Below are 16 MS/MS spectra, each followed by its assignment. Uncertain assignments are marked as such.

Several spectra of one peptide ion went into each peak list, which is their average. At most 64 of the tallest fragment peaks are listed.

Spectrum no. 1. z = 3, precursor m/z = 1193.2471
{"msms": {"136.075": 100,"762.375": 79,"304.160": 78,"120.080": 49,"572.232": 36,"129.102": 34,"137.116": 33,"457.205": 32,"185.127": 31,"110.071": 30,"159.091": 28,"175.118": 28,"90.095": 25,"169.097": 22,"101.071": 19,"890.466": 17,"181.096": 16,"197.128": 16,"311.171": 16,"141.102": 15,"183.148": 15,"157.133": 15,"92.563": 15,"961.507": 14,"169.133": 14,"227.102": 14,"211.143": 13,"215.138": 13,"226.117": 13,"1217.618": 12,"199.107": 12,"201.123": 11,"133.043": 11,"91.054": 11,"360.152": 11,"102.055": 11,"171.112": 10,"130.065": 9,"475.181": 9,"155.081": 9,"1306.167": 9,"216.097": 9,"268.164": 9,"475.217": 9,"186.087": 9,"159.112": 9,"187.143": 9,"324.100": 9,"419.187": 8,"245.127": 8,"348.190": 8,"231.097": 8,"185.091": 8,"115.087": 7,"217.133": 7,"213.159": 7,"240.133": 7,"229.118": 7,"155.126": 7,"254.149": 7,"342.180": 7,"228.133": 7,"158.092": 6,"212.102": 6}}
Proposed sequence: ALYC[+57.0215]TEN[+0.9840]NPPFDN[+0.9840]GLLNAQLLQQAKPFVDER - tentative, 40%; else ALYC[+57.0215]TENN[+0.9840]PPFDN[+0.9840]GLLNAQLLQQAKPFVDER - speculative, 25%; else ALYC[+57.0215]TEN[+0.9840]NPPFDNGLLN[+0.9840]AQLLQQAKPFVDER - speculative, 10%; else ALYC[+57.0215]TENN[+0.9840]PPFDNGLLN[+0.9840]AQLLQQAKPFVDER - speculative, 5%; else another sequence or form - speculative, 20%
Fragment matches (best match): imm. Q (101.071), imm. E (102.055), imm. F (120.080), imm. C(cam) (133.043), imm. Y (136.075), a2 (157.133), y1-NH3 (158.092), GL internal (171.112), y1 (175.118), b2 (185.127), NA internal (186.087), NP internal (212.102), PF-CO internal (217.133), LN internal (228.133), TE internal (231.097), PF internal (245.127), y2 (304.160), YC[+57.0215] internal (324.100), PPF internal (342.180), b3 (348.190), PFD internal (360.152), y3 (419.187), PPFD internal (457.205), PFDN[+0.9840] internal (475.181), PPFDN[+0.9840] internal (572.232), y6 (762.375), y7 (890.466), y8 (961.507), y10 (1217.618), y23 2+ (1306.167)

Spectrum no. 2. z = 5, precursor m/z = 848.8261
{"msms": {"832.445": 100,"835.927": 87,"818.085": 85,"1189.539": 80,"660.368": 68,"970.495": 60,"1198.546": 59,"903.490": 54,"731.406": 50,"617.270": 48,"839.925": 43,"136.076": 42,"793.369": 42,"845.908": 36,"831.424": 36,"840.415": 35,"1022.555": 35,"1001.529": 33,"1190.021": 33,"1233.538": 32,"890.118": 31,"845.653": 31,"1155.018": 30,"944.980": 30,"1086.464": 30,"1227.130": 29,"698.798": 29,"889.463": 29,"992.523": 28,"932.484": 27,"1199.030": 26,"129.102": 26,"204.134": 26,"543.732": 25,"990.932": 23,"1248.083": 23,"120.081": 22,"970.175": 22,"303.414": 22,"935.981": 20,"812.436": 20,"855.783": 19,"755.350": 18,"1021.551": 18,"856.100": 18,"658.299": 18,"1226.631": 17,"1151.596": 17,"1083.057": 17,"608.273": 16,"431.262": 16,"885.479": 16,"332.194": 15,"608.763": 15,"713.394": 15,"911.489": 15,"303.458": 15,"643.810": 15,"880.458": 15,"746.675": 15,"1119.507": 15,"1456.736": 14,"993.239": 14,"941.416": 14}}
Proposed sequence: AKEDNIEM[+15.9949]QGTVLETLPNTM[+15.9949]FRVELENGHVVTAHISGK - good, 90%
PTMs: oxidation on M8 and oxidation on M20; Calculated monoisotopic mass: 4239.0940 Da; Share of listed intensity explained: 32%
Fragment matches: imm. F (120.081), y1-H2O (129.102), y2 (204.134), b11-H2O 2+ (608.273), b11-NH3 2+ (608.763), b11 2+ (617.270), b12-NH3 2+ (658.299), y7 (713.394), y14 2+ (731.406), y22 3+ (818.085), y23 3+ (855.783), y24 3+ (889.463), y25 3+ (932.484), y26 3+ (970.175), y26 3+ isotope (970.495), b21-NH3 2+ (1189.539), y22 2+ (1226.631), y22 2+ isotope (1227.130), b11 (1233.538)

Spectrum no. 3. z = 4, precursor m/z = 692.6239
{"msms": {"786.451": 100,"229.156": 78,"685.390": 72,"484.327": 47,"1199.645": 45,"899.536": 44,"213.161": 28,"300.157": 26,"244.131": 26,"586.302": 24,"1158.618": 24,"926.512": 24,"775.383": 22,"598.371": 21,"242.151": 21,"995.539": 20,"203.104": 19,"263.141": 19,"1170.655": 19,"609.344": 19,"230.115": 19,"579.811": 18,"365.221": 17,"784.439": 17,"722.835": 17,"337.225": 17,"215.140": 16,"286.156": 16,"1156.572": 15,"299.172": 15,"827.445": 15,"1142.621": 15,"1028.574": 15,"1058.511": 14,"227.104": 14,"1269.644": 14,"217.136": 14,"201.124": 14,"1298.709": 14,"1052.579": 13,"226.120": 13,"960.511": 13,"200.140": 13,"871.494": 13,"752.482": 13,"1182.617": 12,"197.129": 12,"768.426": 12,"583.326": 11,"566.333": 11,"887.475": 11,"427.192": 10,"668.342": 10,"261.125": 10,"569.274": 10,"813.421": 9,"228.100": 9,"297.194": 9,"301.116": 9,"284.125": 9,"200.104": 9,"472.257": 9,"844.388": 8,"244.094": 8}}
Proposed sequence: AGIPAGVFNVVTGSAGAVGNELTSNPLVR - good, 90%
PTMs: none; Calculated monoisotopic mass: 2766.4664 Da; Share of listed intensity explained: 37%
Fragment matches: AGA internal (200.104), PAG internal (226.120), b3 (242.151), AGAV internal (299.172), GNE internal (301.116), PAGVF internal (472.257), y4 (484.327), b7 (566.333), PAGVFN internal (586.302), y5 (598.371), y7 (786.451), b9 (827.445), y8 (899.536), b10 (926.512), y9 (1028.574), y10 (1142.621), y11-NH3 (1182.617), y11 (1199.645), y12 (1298.709)

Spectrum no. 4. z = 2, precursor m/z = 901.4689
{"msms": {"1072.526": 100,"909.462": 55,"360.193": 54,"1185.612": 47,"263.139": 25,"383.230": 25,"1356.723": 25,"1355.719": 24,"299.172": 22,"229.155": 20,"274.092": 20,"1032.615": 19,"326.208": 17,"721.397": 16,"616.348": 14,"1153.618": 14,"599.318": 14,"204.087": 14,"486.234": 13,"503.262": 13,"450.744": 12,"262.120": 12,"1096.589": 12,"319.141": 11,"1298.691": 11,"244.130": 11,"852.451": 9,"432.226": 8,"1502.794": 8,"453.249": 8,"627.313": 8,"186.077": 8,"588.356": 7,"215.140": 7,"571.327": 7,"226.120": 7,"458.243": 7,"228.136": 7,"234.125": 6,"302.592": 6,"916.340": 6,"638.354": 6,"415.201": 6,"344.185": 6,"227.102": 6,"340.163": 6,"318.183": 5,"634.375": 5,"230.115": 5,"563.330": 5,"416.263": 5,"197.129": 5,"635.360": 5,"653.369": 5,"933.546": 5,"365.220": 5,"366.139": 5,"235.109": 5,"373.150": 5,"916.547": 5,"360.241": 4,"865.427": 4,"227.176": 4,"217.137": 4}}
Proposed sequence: AIN[+0.9840]FGLIYGMSAFGLAR - firm, 99%
PTMs: deamidation on N3; Calculated monoisotopic mass: 1800.9233 Da; Share of listed intensity explained: 40%
Fragment matches: FGL internal (318.183), y4 (416.263), b5-H2O (486.234), y5 (563.330), b6-H2O (599.318), y6 (634.375), y7 (721.397), y8 (852.451), y9 (909.462), y10 (1072.526), y11 (1185.612), y12 (1298.691), y13 (1355.719), y13 isotope (1356.723), y14 (1502.794)

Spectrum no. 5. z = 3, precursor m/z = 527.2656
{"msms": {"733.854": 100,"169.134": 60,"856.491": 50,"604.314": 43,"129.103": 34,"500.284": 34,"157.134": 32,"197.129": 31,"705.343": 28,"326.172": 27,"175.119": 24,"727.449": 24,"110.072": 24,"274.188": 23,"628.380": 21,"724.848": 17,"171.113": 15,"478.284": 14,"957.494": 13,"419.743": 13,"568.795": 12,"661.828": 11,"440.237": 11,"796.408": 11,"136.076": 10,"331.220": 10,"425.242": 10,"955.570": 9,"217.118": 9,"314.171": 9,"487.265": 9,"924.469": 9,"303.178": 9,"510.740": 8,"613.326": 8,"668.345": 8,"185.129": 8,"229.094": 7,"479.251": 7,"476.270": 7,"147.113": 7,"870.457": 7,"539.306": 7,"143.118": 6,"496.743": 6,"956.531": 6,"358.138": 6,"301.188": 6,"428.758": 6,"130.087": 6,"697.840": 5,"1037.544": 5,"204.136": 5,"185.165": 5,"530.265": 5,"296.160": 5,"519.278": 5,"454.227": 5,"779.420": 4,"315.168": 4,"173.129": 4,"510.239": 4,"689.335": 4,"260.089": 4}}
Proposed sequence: ALN[+0.9840]NELQQEVHQR - tentative, 50%; else ALNN[+0.9840]ELQQEVHQR - tentative, 45%
Fragment matches (best match): imm. H (110.072), a2 (157.134), y1 (175.119), b2 (185.129), y2 (303.178), y3 (440.237), y7-NH3 2+ (454.227), y8 2+ (519.278), y4 (539.306), y5 (668.345), y11-H2O 2+ (689.335), y6 (796.408), y7 (924.469), y8 (1037.544)

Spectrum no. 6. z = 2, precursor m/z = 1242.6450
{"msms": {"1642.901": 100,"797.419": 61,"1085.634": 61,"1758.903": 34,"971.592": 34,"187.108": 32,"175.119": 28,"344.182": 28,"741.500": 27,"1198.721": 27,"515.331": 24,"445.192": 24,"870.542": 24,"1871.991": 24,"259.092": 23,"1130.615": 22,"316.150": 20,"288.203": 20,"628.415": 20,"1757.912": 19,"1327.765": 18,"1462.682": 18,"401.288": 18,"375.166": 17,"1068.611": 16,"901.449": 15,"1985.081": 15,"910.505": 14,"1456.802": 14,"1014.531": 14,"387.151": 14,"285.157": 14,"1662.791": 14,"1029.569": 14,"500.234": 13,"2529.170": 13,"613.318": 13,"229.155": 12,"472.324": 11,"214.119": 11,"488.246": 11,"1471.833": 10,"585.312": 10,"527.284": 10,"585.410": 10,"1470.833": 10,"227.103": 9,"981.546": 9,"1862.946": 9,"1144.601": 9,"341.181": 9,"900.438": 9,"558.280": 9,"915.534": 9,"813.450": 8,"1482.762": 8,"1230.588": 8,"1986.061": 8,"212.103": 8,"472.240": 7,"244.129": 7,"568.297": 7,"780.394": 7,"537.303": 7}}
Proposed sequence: AEGEILLDGDN[+0.9840]ILTNSQDIALLR - firm, 99%
PTMs: deamidation on N11; Calculated monoisotopic mass: 2483.2755 Da; Share of listed intensity explained: 23%
Fragment matches: y1 (175.119), y2 (288.203), b4 (387.151), y3 (401.288), a5 (472.240), y4 (472.324), b5 (500.234), y5 (585.410), b6 (613.318), y8 (915.534), y9 (1029.569), y10 (1130.615), y13 (1471.833), y16 (1758.903), y17 (1871.991), y18 (1985.081), y18 isotope (1986.061)

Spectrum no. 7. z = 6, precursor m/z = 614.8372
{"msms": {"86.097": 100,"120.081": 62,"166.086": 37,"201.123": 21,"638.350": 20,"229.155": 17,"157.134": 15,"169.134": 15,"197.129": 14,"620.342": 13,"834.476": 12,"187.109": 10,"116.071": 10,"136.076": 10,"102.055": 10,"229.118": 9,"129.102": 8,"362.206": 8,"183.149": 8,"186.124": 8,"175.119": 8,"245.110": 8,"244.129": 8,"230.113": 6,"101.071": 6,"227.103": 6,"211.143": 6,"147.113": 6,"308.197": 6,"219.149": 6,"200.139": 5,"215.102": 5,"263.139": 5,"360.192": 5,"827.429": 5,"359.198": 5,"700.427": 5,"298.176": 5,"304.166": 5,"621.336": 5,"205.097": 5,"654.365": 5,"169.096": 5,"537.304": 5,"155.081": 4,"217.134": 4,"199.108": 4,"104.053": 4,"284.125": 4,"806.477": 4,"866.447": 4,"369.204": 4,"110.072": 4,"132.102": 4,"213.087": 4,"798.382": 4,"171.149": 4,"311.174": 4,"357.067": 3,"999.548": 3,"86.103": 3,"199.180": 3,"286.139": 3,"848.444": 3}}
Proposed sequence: ALGAGAAHSEALN[+0.9840]FIVNTILAQKPELSAQLTAIGHR - speculative, 35%; else ALGAGAAHSEALNFIVN[+0.9840]TILAQKPELSAQLTAIGHR - speculative, 25%; else another sequence or form - tentative, 40%
Fragment matches (best match): imm. L/I (86.097), imm. Q (101.071), imm. E (102.055), imm. H (110.072), imm. F (120.081), a2 (157.134), y1 (175.119), y3 (369.204), y6 (654.365)

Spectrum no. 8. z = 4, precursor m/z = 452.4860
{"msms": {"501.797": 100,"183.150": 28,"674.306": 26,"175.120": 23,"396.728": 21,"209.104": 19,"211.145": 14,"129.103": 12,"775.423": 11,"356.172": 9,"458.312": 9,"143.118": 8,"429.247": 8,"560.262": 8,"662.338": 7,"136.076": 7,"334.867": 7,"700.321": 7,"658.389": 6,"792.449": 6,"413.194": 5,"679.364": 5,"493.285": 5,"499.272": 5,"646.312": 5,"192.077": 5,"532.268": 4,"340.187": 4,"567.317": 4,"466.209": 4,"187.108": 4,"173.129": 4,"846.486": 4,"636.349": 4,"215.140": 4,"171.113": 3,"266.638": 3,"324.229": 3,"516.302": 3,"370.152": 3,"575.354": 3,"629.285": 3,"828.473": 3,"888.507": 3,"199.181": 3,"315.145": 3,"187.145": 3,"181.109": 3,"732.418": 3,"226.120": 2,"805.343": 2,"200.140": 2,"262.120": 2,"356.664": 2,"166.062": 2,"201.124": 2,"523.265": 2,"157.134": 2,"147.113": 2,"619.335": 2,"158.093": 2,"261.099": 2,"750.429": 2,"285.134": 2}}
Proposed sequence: AHFGFNMPILYNARR - firm, 99%
PTMs: none; Calculated monoisotopic mass: 1805.9148 Da; Share of listed intensity explained: 73%
Fragment matches: imm. Y (136.076), y1-NH3 (158.093), y1 (175.120), a2 (181.109), PI-CO internal (183.150), b2 (209.104), PI internal (211.145), FN internal (262.120), HF internal (285.134), PIL internal (324.229), y8 3+ (334.867), y5 2+ (340.187), b3 (356.172), y6 2+ (396.728), b4 (413.194), FGFN internal (466.209), y8-NH3 2+ (493.285), y4-NH3 (499.272), y8 2+ (501.797), y4 (516.302), a5 (532.268), b5 (560.262), y9 2+ (567.317), a6 (646.312), y5-NH3 (662.338), b6 (674.306), y5 (679.364), y6-NH3 (775.423), y6 (792.449), b7 (805.343), y7-NH3 (888.507)

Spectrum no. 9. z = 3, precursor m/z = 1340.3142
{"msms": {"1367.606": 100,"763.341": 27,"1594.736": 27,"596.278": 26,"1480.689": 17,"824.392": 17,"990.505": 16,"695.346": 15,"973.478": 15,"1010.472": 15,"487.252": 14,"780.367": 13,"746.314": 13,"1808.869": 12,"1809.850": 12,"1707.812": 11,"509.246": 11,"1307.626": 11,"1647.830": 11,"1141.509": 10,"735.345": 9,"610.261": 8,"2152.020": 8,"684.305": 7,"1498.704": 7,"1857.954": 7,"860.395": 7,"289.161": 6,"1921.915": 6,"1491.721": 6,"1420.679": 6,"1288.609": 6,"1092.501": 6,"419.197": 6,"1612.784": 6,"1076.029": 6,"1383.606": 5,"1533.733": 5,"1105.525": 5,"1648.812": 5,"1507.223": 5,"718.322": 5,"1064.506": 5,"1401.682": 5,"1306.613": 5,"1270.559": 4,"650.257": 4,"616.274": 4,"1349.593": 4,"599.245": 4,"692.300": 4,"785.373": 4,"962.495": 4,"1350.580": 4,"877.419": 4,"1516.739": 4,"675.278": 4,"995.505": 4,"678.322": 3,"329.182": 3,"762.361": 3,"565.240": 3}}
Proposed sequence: AFNNYGLPIP[+15.9949]TATGGATQSGYLTLNLPEMWEVSGYNR - firm, 98%
PTMs: oxidation on P10; Calculated monoisotopic mass: 4017.9207 Da; Share of listed intensity explained: 66%
Fragment matches: y2 (289.161), TLN internal (329.182), y4 (509.246), y5 (596.278), b5 (610.261), b6-NH3 (650.257), y6-NH3 (678.322), y11 2+ (684.305), y6 (695.346), b7-H2O (762.361), b7-NH3 (763.341), b7 (780.367), y7 (824.392), b8-NH3 (860.395), b8 (877.419), b9-NH3 (973.478), b9 (990.505), y8 (1010.472), y9 (1141.509), y10 (1270.559), y11-H2O (1349.593), y11-NH3 (1350.580), y11 (1367.606), y12 (1480.689), y13 (1594.736), y14 (1707.812), y15 (1808.869), y15 isotope (1809.850)

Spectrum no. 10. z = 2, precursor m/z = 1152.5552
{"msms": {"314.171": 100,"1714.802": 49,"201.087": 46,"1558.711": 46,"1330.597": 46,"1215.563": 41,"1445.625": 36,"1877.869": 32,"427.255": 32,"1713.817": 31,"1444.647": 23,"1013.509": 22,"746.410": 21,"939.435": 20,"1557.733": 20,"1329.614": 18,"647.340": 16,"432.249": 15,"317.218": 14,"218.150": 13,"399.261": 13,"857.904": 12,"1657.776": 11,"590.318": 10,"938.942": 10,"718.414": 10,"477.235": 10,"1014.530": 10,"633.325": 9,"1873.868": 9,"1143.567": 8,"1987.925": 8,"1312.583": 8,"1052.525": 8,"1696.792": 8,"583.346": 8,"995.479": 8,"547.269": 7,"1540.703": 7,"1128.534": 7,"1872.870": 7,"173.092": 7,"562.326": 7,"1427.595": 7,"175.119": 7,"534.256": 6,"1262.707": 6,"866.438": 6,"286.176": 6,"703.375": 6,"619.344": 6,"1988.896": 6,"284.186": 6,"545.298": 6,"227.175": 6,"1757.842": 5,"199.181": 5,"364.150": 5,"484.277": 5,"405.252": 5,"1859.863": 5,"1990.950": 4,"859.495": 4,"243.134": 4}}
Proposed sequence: AELLYGVIDN[+0.9840]SDFYRN[+0.9840]DVAK - firm, 99%
PTMs: deamidation on N10 and deamidation on N16; Calculated monoisotopic mass: 2303.0958 Da; Share of listed intensity explained: 80%
Fragment matches: a2 (173.092), LL-CO internal (199.181), b2 (201.087), y2 (218.150), LL internal (227.175), EL internal (243.134), a3 (286.176), b3 (314.171), y3 (317.218), a4 (399.261), b4 (427.255), y4 (432.249), y5 (547.269), a5 (562.326), b5 (590.318), a6 (619.344), b6 (647.340), y6 (703.375), a7 (718.414), b7 (746.410), y15 2+ (857.904), b8 (859.495), y7 (866.438), y16 2+ (939.435), y8 (1013.509), y18 2+ (1052.525), y9 (1128.534), parent-H2O 2+ (1143.567), y10 (1215.563), y11-H2O (1312.583), y11 (1330.597), y12-H2O (1427.595), y12 (1445.625), y13-H2O (1540.703), y13 (1558.711), y14 (1657.776), y15-H2O (1696.792), y15 (1714.802), b15 (1757.842), y16-H2O (1859.863), b16 (1872.870), b16 isotope (1873.868), y16 (1877.869), b17 (1987.925), b17 isotope (1988.896), y17 (1990.950)

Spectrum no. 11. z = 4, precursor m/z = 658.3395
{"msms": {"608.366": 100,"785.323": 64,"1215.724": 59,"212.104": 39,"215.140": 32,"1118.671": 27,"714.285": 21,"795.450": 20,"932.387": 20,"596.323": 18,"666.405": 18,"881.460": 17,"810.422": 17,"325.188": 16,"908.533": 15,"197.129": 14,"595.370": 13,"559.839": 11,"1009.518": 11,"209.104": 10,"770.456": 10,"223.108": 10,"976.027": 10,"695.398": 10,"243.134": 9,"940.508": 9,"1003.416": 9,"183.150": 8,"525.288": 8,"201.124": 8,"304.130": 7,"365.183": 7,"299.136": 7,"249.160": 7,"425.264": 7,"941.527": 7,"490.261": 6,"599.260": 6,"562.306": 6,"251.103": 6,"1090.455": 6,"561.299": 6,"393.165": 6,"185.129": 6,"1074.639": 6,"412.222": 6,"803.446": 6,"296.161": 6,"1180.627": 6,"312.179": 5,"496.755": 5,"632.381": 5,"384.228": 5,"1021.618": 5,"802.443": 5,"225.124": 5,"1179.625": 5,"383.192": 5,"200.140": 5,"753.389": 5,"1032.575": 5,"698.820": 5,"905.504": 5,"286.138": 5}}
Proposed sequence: AHADGFDAFASPN[+0.9840]LPPLLEAGIHIR - firm, 99%
PTMs: deamidation on N13; Calculated monoisotopic mass: 2629.3289 Da; Share of listed intensity explained: 55%
Fragment matches: b2 (209.104), LE-CO internal (215.140), LE-H2O internal (225.124), LE internal (243.134), b8 2+ (393.165), y3 (425.264), y10 2+ (559.839), y5 (595.370), b6 (599.260), y11 2+ (608.366), y6 (666.405), b7 (714.285), b8 (785.323), y7 (795.450), y8 (908.533), b9 (932.387), y9 (1021.618), b11 (1090.455), y10 (1118.671), y11 (1215.724)

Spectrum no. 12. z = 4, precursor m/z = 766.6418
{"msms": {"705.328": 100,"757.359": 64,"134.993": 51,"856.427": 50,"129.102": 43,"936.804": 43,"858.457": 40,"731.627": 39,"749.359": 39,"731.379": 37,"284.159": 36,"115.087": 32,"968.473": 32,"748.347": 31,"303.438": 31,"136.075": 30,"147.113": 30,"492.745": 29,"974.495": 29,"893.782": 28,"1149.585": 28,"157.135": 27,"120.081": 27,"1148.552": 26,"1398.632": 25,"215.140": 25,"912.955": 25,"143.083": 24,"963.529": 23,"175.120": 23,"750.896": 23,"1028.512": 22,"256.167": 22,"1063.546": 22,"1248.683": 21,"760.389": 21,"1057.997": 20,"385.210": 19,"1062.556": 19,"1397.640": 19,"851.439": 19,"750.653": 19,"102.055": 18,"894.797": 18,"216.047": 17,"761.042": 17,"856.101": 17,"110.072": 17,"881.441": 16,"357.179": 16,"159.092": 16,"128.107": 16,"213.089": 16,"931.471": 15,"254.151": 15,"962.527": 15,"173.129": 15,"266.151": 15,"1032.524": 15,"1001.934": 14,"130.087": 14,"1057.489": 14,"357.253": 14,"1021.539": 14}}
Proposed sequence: AALELAEQREKPTWLEVDAGKM[+15.9949]EGTFK - good, 90%
PTMs: oxidation on M22; Calculated monoisotopic mass: 3062.5383 Da; Share of listed intensity explained: 33%
Fragment matches: imm. E (102.055), a2 (115.087), imm. F (120.081), y1-H2O (129.102), y1-NH3 (130.087), b2 (143.083), y1 (147.113), imm. W (159.092), b3 (256.167), b4 (385.210), y9 2+ (492.745), parent-CH4SO 4+ (750.653), parent-CH4SO 4+ isotope (750.896), y22 3+ (856.101), y7 (856.427), y23 3+ (893.782), y16 2+ (912.955), y24 3+ (936.804), y17-NH3 2+ (968.473), y25 3+ (974.495), y18-H2O 2+ (1032.524)

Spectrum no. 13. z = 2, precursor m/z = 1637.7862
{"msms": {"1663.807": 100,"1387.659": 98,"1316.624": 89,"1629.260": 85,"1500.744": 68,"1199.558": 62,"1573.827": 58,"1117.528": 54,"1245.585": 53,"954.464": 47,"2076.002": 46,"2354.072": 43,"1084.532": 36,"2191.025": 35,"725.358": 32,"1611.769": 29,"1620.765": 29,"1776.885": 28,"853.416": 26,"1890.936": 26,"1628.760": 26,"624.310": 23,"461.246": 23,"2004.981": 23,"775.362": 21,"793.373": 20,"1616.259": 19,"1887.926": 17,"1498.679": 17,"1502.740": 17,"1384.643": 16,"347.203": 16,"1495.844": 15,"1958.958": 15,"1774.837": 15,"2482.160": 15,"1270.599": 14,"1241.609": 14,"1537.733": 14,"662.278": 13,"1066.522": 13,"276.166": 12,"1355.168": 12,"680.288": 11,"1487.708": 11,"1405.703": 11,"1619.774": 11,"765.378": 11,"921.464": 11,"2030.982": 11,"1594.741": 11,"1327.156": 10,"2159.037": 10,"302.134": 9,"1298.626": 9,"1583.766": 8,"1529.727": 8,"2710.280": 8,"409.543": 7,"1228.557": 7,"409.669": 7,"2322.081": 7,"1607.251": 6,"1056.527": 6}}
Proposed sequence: AETYTGGLKYDANNIYLAAQYTQTYNATR - firm, 99%
PTMs: none; Calculated monoisotopic mass: 3273.5578 Da; Share of listed intensity explained: 80%
Fragment matches: y2 (276.166), b3 (302.134), y3 (347.203), y4 (461.246), y5 (624.310), b7-H2O (662.278), b7 (680.288), y6 (725.358), a8 (765.378), b8-H2O (775.362), b8 (793.373), y7 (853.416), b9 (921.464), y8 (954.464), a10 (1056.527), b10-H2O (1066.522), b10 (1084.532), y9 (1117.528), b11 (1199.558), y10-NH3 (1228.557), y21 2+ (1241.609), y10 (1245.585), b12 (1270.599), y11 (1316.624), y24 2+ (1355.168), b13 (1384.643), y12 (1387.659), y25 2+ (1405.703), b14 (1498.679), y13 (1500.744), y27 2+ (1537.733), a15 (1583.766), b15-NH3 (1594.741), b15 (1611.769), parent-NH3 2+ (1629.260), y14 (1663.807), b16 (1774.837), y15 (1776.885), b17 (1887.926), y16 (1890.936), b18 (1958.958), y17 (2004.981), y18 (2076.002), y19 (2191.025)

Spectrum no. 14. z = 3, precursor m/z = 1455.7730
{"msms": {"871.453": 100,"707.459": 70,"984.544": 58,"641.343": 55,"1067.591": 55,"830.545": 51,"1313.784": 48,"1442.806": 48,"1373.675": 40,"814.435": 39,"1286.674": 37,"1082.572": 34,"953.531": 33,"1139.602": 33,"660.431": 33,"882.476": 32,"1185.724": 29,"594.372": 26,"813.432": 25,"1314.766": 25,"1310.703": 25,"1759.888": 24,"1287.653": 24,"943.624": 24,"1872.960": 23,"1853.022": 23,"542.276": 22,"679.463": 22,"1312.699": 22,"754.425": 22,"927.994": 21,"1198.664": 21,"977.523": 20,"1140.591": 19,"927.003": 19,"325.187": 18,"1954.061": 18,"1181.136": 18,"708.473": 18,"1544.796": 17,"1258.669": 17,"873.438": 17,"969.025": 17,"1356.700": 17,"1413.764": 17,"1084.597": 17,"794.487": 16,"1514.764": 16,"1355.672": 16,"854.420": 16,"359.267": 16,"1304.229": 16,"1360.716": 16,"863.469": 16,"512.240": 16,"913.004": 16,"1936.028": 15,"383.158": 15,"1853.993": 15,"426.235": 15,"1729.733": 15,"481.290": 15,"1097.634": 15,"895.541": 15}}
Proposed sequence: AGRPVLISTGDKDMAQLVTPN[+0.9840]ITLINTMTNTILGPEEVVNK - good, 85%; else AGRPVLISTGDKDMAQLVTPNITLIN[+0.9840]TMTNTILGPEEVVNK - speculative, 10%
PTMs: deamidation on N21; Calculated monoisotopic mass: 4364.2971 Da; Share of listed intensity explained: 46%
Fragment matches (best match): b5 (481.290), b6 (594.372), a7 (679.463), b7 (707.459), b7 isotope (708.473), b8 (794.487), y7 (814.435), y8-NH3 (854.420), y8 (871.453), b9 (895.541), b18 2+ (927.003), y17-H2O 2+ (927.994), b19-NH3 2+ (969.025), b19 2+ (977.523), y9 (984.544), b11 (1067.591), y10 (1097.634), y11 (1198.664), b13 (1310.703), y12 (1312.699), b26 2+ (1360.716), y13 (1413.764), y14 (1544.796), y16 (1759.888), b18 (1853.022), y17 (1872.960), b19-H2O (1936.028), b19 (1954.061)

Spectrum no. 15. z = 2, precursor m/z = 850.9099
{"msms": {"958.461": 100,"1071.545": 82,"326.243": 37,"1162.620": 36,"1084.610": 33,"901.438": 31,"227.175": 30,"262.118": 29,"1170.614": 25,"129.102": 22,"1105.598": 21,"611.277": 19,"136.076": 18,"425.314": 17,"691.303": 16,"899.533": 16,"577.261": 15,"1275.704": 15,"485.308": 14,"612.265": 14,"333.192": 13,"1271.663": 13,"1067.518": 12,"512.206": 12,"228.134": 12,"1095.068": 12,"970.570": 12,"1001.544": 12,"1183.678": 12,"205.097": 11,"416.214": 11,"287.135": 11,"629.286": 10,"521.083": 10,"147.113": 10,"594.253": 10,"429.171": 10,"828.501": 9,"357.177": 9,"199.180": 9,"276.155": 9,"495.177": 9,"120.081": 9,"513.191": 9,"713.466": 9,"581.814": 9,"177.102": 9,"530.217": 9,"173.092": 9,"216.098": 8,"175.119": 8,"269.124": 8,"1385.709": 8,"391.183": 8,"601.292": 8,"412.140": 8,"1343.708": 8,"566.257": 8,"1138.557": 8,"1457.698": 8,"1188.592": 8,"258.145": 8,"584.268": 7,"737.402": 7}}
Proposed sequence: AN[+0.9840]GAN[+0.9840]TVIGPLNWDEK - firm, 99%
PTMs: deamidation on N2 and deamidation on N5; Calculated monoisotopic mass: 1699.8053 Da; Share of listed intensity explained: 37%
Fragment matches: y1-H2O (129.102), y1 (147.113), a3 (216.098), y2-H2O (258.145), y2 (276.155), y3 (391.183), b6-H2O (513.191), y4 (577.261), b7-H2O (612.265), y5 (691.303), y7 (901.438), y8 (958.461), y9 (1071.545), y10 (1170.614), y11 (1271.663)

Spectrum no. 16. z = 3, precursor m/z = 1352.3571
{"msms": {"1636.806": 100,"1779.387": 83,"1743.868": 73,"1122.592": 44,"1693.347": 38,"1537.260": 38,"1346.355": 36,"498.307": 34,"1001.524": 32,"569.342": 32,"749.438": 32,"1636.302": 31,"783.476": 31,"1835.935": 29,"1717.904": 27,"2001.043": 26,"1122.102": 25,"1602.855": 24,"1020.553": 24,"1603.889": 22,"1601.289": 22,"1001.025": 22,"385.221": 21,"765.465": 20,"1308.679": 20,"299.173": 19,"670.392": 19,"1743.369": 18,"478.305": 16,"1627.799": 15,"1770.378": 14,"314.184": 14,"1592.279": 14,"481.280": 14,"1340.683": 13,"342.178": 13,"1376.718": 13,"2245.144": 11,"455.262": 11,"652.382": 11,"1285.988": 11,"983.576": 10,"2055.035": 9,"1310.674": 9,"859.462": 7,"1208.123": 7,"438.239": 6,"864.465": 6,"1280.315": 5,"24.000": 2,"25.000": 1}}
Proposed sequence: AKNALATIAQAQEESLGDN[+0.9840]KPADDLLNLEGVDRDLAFK - firm, 99%
PTMs: deamidation on N19; Calculated monoisotopic mass: 4054.0495 Da; Share of listed intensity explained: 82%
Fragment matches: NAL internal (299.173), b3 (314.184), b4 (385.221), y4 (478.305), b5-NH3 (481.280), b5 (498.307), b6 (569.342), b7-H2O (652.382), b7 (670.392), y6 (749.438), b8-H2O (765.465), b8 (783.476), y15 2+ (859.462), y7 (864.465), y18 2+ (1001.025), y18 2+ isotope (1001.524), y9 (1020.553), y20 2+ (1122.592), y36 3+ (1285.988), y24 2+ (1308.679), parent-H2O 3+ (1346.355), y12 (1376.718), y28 2+ (1537.260), y29-H2O 2+ (1592.279), y29 2+ (1601.289), y30-H2O 2+ (1627.799), y30 2+ (1636.806), y31 2+ (1693.347), y15 (1717.904), y32 2+ (1743.868), y33-H2O 2+ (1770.378), y33 2+ (1779.387), y34 2+ (1835.935), y18 (2001.043), b20 (2055.035)

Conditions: The specimen is from Escherichia coli. Fragmentation = HCD.